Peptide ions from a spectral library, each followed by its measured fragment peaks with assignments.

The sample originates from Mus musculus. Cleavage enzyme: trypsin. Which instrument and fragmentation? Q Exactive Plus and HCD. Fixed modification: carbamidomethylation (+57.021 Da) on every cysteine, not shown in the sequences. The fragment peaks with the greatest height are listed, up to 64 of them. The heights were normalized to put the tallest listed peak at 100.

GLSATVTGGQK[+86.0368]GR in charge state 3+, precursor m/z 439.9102
- 101.071 6 Imm-Q
- 104.052 4
- 110.072 11
- 120.081 10
- 129.103 15
- 130.086 9
- 131.082 17 internal SA-28
- 136.076 10
- 143.118 100 a2
- 147.114 14
- 152.107 16
- 155.082 4 internal AT-18
- 155.118 4
- 156.102 5
- 159.076 19 internal SA
- 170.118 40
- 171.111 14 b2
- 173.092 6 internal AT
- 173.129 26 internal LS-28
- 173.473 5
- 175.120 17 y1
- 183.113 6 internal LS-18
- 187.144 16
- 199.182 18
- 201.124 16 internal LS
- 216.098 5 internal TGG
- 232.142 27 y2
- 240.135 10 b3-18
- 242.114 25 internal SAT-18
- 242.148 4
- 243.113 5
- 254.150 4
- 258.146 8 b3
- 260.125 18 internal SAT
- 270.150 5
- 278.666 5
- 283.177 5
- 289.656 4
- 299.133 4
- 313.189 5
- 341.181 4
- 355.199 10
- 361.245 15
- 412.226 6
- 429.245 5 y3-17
- 446.273 29 y3
- 506.260 4
- 524.310 9
- 557.306 4 y4-17
- 574.333 10 y4
- 631.354 18 y5
- 634.360 6
- 635.347 8
- 636.358 5
- 671.342 7
- 688.376 62 y6
- 765.452 7
- 766.438 5
- 771.416 5 y7-18
- 772.404 6 y7-17
- 789.424 64 y7
- 870.466 4
- 888.495 10 y8
- 989.534 5 y9
Assignment confidence: 90%

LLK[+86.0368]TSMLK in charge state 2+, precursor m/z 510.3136
- 104.053 5 Imm-M
- 110.072 5
- 113.071 2
- 120.081 8
- 129.103 16 y1-18
- 130.087 15 y1-17
- 131.081 3
- 147.113 27 y1
- 152.108 10
- 170.118 47
- 173.473 2
- 187.145 33
- 189.088 2 internal TS
- 199.181 83 a2
- 219.081 4 internal SM
- 227.176 11 b2
- 242.187 4 y2-18
- 260.198 21 y2
- 270.182 2
- 288.192 4 internal K[+86.0368]T-28
- 298.178 5 internal K[+86.0368]T-18
- 300.229 3 internal LK[+86.0368]-28
- 302.118 12 internal TSM-18
- 310.214 2
- 316.188 12 internal K[+86.0368]T
- 320.129 12 internal TSM
- 328.224 8 internal LK[+86.0368]
- 332.165 3 internal SML
- 359.196 2
- 385.208 10 internal K[+86.0368]TS-18
- 388.224 3 y6-18(2+)
- 391.238 10 y3
- 397.229 7 y6(2+)
- 403.220 21 internal K[+86.0368]TS
- 405.219 2
- 411.262 2 internal LK[+86.0368]T-18
- 429.272 4 internal LK[+86.0368]T
- 433.214 6 internal TSML
- 440.252 2
- 441.236 6
- 441.309 8 b3
- 444.769 3 y7-18(2+)
- 453.771 7 y7(2+)
- 458.263 4
- 478.271 26 y4
- 479.268 4
- 484.290 3
- 498.300 3
- 506.266 4
- 516.242 7
- 534.260 9 internal K[+86.0368]TSM
- 540.301 3
- 561.309 4 y5-18
- 571.346 3
- 579.319 60 y5
- 619.352 5
- 629.331 7
- 647.345 6
- 684.412 3
- 742.412 2 b6-18
- 775.442 14 y6-18
- 793.452 100 y6
- 888.527 5 y7-18
- 906.536 35 y7
Assignment confidence: 90%

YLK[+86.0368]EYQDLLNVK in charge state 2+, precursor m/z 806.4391
- 110.071 5
- 120.081 5
- 129.103 11 y1-18
- 130.086 8 y1-17
- 136.076 87 Imm-Y
- 147.113 20 y1
- 152.108 12
- 170.118 100
- 173.475 9
- 183.113 4
- 183.150 3
- 186.124 6 internal NV-28
- 187.145 62
- 201.124 5 internal DL-28
- 214.120 5 internal NV
- 228.135 13 internal LN
- 229.119 5 internal DL
- 246.181 15 y2
- 249.160 59 a2
- 275.103 5
- 277.156 9 b2
- 292.129 5 internal YQ
- 294.181 4
- 298.177 7
- 300.229 4 internal LK[+86.0368]-28
- 308.160 3
- 315.203 3
- 316.188 20 internal K[+86.0368]E-28
- 326.173 12 internal K[+86.0368]E-18
- 328.224 10 internal LK[+86.0368]
- 340.152 5
- 341.220 6 internal LLN
- 343.200 15 y3-17
- 344.182 30 internal K[+86.0368]E
- 360.226 34 y3
- 396.178 3
- 403.164 4
- 453.239 5
- 456.250 5 internal DLLN
- 457.264 8 internal LK[+86.0368]E
- 473.312 28 y4
- 475.228 4
- 489.236 4 internal K[+86.0368]EY-18
- 491.288 39 b3
- 507.246 16 internal K[+86.0368]EY
- 555.317 4
- 567.277 4
- 584.312 4
- 586.395 38 y5
- 620.333 7 b4
- 631.276 4
- 666.360 6
- 684.392 6 y6-17
- 701.421 38 y6
- 811.470 6 y7-18
- 812.457 22 y7-17
- 829.486 10 y7
- 957.487 4
- 975.497 5
- 992.546 38 y8
- 1103.582 8 y9-18
- 1104.561 4 y9-17
- 1121.587 27 y9
- 1335.724 14 y10
Assignment confidence: 90%

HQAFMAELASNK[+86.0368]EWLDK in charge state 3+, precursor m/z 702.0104
- 102.055 20 Imm-E
- 104.053 9 Imm-M
- 110.072 24 Imm-H
- 120.080 7 Imm-F
- 129.103 12 y1-18
- 130.065 5
- 130.086 8 y1-17
- 147.113 18 y1
- 149.804 7
- 149.818 11
- 152.107 7
- 155.093 10
- 157.134 4
- 159.092 12 Imm-W
- 170.118 30
- 187.145 14
- 201.087 13 internal AE
- 226.119 8
- 244.131 4 y2-18
- 249.097 9 b2-17
- 262.140 44 y2
- 266.126 30 b2
- 319.151 9 b3-18
- 326.173 4 internal K[+86.0368]E-18
- 329.183 10 internal NK[+86.0368]
- 337.162 16 b3
- 344.182 7 internal K[+86.0368]E
- 347.171 6 internal QAF
- 375.225 23 y3
- 389.250 5
- 408.180 4 b7(2+)
- 415.199 4 internal WLD
- 416.212 10 internal SNK[+86.0368]
- 456.235 6 a4
- 458.224 7 internal NK[+86.0368]E
- 484.231 33 b4
- 487.252 5 internal ASNK[+86.0368]
- 528.235 6
- 530.260 6 internal K[+86.0368]EW
- 545.260 7 internal SNK[+86.0368]E
- 561.305 32 y4
- 587.278 5 a5
- 615.273 42 b5
- 658.316 4 a6
- 672.327 5
- 674.389 9
- 686.309 47 b6
- 690.346 19 y5
- 731.333 5
- 787.360 8 a7
- 798.340 4
- 815.353 100 b7
- 817.348 12
- 844.423 4
- 900.449 4
- 904.477 14 y6
- 928.445 14 b8
- 929.435 10
- 999.478 5 b9
- 1018.511 9
- 1087.537 5 y8-18
- 1105.555 29 y8
- 1159.578 6
- 1176.599 17 y9
Assignment confidence: 90%

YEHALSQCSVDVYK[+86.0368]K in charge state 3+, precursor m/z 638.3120
- 101.071 13 Imm-Q
- 110.071 22 Imm-H
- 120.080 15
- 129.066 7
- 129.102 16 y1-18
- 130.086 14 y1-17
- 133.043 37 Imm-C(cam)
- 136.076 49 Imm-Y
- 147.113 20 y1
- 152.107 34
- 159.113 12 internal SV-28
- 170.118 100
- 173.483 25
- 175.119 12
- 187.108 20 internal SV
- 187.144 71
- 201.124 10 internal LS
- 209.104 19 internal HA
- 215.103 13 internal VD
- 215.140 19
- 216.098 13 internal SQ
- 272.161 12 internal ALS
- 286.178 10
- 302.136 10 internal SVD
- 322.188 8 internal HAL
- 343.238 9 y2-18
- 350.676 8
- 359.682 14
- 361.246 71 y2
- 366.141 8
- 378.205 19 internal YK[+86.0368]
- 406.194 8 b7-18(2+)
- 415.199 12 b7(2+)
- 430.175 33 b3
- 473.218 9 a4
- 477.276 8 internal VYK[+86.0368]
- 484.219 11
- 500.280 10
- 501.208 40 b4
- 520.252 9
- 524.309 55 y3
- 586.303 8 a5
- 592.298 9 internal DVYK[+86.0368]
- 608.794 17
- 614.294 42 b5
- 619.308 17
- 620.311 17
- 623.379 29 y4
- 629.802 16
- 630.289 8
- 683.318 14 b6-18
- 701.333 23 b6
- 705.333 12
- 718.373 15
- 738.407 68 y5
- 811.382 8 b7-18
- 829.390 12 b7
- 837.475 23 y6
- 891.485 18
- 924.516 29 y7
- 929.366 7
- 1030.517 18
- 1061.579 10
- 1110.384 8
Assignment confidence: 90%

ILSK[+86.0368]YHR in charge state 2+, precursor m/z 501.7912
- 110.071 6 Imm-H
- 129.103 7
- 130.066 7
- 130.087 5
- 147.113 8
- 152.107 7
- 156.102 8
- 159.092 4
- 170.060 3
- 170.118 17
- 173.129 3 internal LS-28
- 175.119 23 y1
- 181.061 2
- 187.145 5
- 197.129 3
- 199.072 3
- 199.181 35 a2
- 201.124 10 internal LS
- 216.098 12
- 218.151 4
- 226.083 4
- 227.176 9 b2
- 229.119 2
- 244.094 10
- 252.145 4
- 285.167 3
- 295.151 4 y2-17
- 301.133 3 internal YH
- 302.172 4 internal SK[+86.0368]
- 312.183 9 y2
- 329.183 3
- 345.192 4 y4(2+)
- 357.180 4
- 379.703 3 y5-18(2+)
- 386.207 5
- 387.192 3
- 388.707 9 y5(2+)
- 414.211 5
- 418.268 9
- 428.249 3
- 445.250 8 y6(2+)
- 458.218 5 y3-17
- 475.242 20 y3
- 497.252 3
- 515.260 3 internal K[+86.0368]YH
- 528.316 3
- 529.298 6
- 546.340 5
- 590.299 4
- 645.396 10
- 675.321 3
- 689.375 14 y4
- 701.321 9
- 716.371 3
- 718.345 6
- 758.383 3
- 758.481 4
- 759.372 8
- 774.397 3
- 776.408 100 y5
- 786.392 3
- 871.480 5 y6-18
- 872.471 4 y6-17
- 889.492 31 y6
Assignment confidence: 90%